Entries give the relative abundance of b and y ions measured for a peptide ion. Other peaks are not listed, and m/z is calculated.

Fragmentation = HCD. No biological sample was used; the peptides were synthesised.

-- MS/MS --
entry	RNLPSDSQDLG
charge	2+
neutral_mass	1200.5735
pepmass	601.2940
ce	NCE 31
mass | rel. int. | assignment
:-: | :-: | :-:
189.123 | 18 | y2
271.151 | 7 | b2
304.150 | 2 | y3
342.177 | 17 | b6(2+)
384.235 | 64 | b3
385.693 | 7 | b7(2+)
432.209 | 2 | y4
449.723 | 2 | b8(2+)
481.288 | 6 | b4
507.236 | 22 | b9(2+)
563.778 | 2 | b10(2+)
568.320 | 13 | b5
683.347 | 34 | b6
770.379 | 14 | b7
818.353 | 5 | y8
898.438 | 15 | b8
1013.465 | 100 | b9

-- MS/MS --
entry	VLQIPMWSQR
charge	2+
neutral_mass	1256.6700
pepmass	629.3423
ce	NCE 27
mass | rel. int. | assignment
:-: | :-: | :-:
213.160 | 10 | b2
341.218 | 53 | b3
390.210 | 3 | y3
402.695 | 9 | y6(2+)
454.302 | 8 | b4
459.237 | 2 | y7(2+)
523.266 | 1 | y8(2+)
576.289 | 2 | y4
707.329 | 2 | y5
804.382 | 100 | y6
917.466 | 15 | y7
1045.525 | 10 | y8

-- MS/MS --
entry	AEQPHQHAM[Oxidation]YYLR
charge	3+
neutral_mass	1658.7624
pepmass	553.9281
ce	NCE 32
mass | rel. int. | assignment
:-: | :-: | :-:
175.119 | 38 | y1
201.087 | 57 | b2
288.203 | 7 | y2
329.146 | 12 | b3
414.691 | 6 | b7(2+)
451.266 | 11 | y3
485.234 | 12 | y7(2+)
614.330 | 27 | y4
617.793 | 57 | y9(2+)
666.319 | 100 | y10(2+)
761.365 | 19 | y5
832.402 | 17 | y6
969.461 | 32 | y7
1097.520 | 24 | y8
1234.579 | 8 | y9